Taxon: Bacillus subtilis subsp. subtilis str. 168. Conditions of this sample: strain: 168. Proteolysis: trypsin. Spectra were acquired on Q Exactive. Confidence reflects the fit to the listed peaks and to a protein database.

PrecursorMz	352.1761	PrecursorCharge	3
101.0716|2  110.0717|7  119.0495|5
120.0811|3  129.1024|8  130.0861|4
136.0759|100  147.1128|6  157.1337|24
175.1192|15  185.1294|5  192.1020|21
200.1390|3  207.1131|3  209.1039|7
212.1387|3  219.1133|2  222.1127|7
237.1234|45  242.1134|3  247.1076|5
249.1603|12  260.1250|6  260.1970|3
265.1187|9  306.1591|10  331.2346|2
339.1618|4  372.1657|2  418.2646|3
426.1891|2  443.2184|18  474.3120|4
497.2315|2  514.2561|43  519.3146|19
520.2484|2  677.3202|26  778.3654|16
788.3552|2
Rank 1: LYTYAHMR (prob. 0.99)
PTMs: none
Mass error: -0.1 ppm
Share of listed intensity explained: 73%
Backbone bonds with an ion: 6 of 7
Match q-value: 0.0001
From protein: Oligopeptidase PepF (pepF, O31605)
Protein's organism: Bacillus subtilis
Precursor neutral mass: 1053.506 Da
Order taken from the database: L1-Y2
Ion assignments: [(110.0717, "H immonium"), (136.0759, "Y immonium"), (175.1192, "y1"), (209.1039, "internal AH"), (222.1127, "y3^2+"), (237.1234, "internal YT-CO"), (247.1076, "internal YT-H2O"), (249.1603, "a2"), (260.1250, "y6^3+"), (265.1187, "internal YT"), (306.1591, "y2"), (339.1618, "y5^2+"), (372.1657, "internal YAH"), (426.1891, "y3-NH3"), (443.2184, "y3"), (497.2315, "y4-NH3"), (514.2561, "y4"), (677.3202, "y5"), (778.3654, "y6")]